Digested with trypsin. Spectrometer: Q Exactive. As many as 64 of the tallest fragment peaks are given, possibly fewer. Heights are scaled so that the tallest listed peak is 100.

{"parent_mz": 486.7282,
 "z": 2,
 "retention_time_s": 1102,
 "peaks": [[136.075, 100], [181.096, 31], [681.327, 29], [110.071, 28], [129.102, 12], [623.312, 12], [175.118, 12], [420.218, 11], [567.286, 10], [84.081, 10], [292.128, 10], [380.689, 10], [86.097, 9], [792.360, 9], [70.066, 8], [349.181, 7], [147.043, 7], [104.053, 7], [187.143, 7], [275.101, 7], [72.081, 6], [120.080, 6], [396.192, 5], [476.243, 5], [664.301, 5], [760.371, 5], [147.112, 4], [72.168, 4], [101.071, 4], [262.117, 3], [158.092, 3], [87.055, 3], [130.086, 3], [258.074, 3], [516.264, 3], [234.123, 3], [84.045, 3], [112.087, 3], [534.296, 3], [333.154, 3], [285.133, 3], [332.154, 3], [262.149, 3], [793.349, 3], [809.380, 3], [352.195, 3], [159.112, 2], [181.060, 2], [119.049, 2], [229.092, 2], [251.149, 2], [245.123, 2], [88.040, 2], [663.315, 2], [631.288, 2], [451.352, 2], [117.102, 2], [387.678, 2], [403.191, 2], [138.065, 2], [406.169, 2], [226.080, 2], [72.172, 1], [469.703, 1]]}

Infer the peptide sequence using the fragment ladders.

The precursor m/z of 486.7282 at charge 2+ translates to a neutral mass of 971.442 Da.

y-ion ladder, read starting at the C-terminus, from H2O plus a proton (19.018):
y1 175.118: +156.100 = R
y2 262.149: +87.031 = S
y3 349.181: +87.032 = S
y4 420.218: +71.037 = A
y5 567.286: +147.068 = F
y6 681.327: +114.041 = N
y7 809.380: +128.053 = Q
Taking the last y ion from MH+ leaves 163.07 = Y

b ions: N-terminus first, starting mass one proton (1.007):
b2 292.128: +291.121 = possibly Q + Y (order not shown)
b3 406.169: +114.041 = N

The matching sequence is YQNFASSR, which has a calculated mass of 971.446 Da.

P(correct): 99%
Assignments: y1 175.118, y2 262.149, y3 349.181, y4 420.218, y5 567.286, y6 681.327, y7 809.380, b2 292.128, b3 406.169, y1-NH3 158.092, y2-NH3 245.123, y3-NH3 332.154, y4-NH3 403.191, y6-H2O 663.315, y6-NH3 664.301, y7-NH3 792.360, y7-H2O 2+ 396.192, b2-NH3 275.101, NF-CO internal 234.123, NF internal 262.117, NFA internal 333.154, imm. Q-NH3 84.045, imm. N 87.055, imm. Q 101.071, imm. R-NH3 112.087, imm. F 120.080, imm. Y 136.075